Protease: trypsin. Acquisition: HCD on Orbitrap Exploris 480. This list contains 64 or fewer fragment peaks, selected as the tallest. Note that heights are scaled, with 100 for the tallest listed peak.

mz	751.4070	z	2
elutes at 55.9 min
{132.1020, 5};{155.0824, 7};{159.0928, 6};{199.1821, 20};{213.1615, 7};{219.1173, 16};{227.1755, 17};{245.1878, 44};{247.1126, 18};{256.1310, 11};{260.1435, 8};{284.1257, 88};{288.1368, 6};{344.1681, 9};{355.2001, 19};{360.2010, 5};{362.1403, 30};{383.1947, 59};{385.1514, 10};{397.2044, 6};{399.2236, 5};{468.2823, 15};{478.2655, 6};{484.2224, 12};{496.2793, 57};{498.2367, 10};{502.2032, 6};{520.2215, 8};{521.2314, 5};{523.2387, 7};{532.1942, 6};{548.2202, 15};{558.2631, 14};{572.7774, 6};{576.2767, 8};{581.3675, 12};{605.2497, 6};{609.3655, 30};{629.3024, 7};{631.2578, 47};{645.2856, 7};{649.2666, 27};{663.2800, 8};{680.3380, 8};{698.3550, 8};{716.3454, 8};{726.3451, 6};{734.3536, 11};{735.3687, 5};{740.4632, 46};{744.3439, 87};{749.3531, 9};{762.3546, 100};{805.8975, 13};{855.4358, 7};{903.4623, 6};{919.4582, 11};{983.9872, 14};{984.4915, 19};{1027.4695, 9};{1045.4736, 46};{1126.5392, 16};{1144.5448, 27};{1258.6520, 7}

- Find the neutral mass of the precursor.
  It is 1500.799 Da, since (m/z − 1.00728) × 2 gives that value.

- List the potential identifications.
  M(ox)VDWTIPGEVLIL
Match confidence: very high, 99%

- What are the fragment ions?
  762.3546	b6
284.1257	PGE internal
744.3439	b6-H2O
383.1947	PGEV internal
496.2793	PGEVL internal
631.2578	b5-H2O
740.4632	y7
1045.4736	b9
245.1878	y2
362.1403	b3
609.3655	PGEVLI internal
1144.5448	b10
649.2666	b5
247.1126	b2
227.1755	y2-H2O
219.1173	a2
1126.5392	b10-H2O
548.2202	b4
484.2224	b4-CH4SO
1027.4695	b9-H2O
260.1435	WT-CO internal
698.3550	b6-CH4SO
155.0824	PG internal
213.1615	VL internal
288.1368	WT internal
159.0928	immonium W
132.1020	y1
399.2236	GEVL internal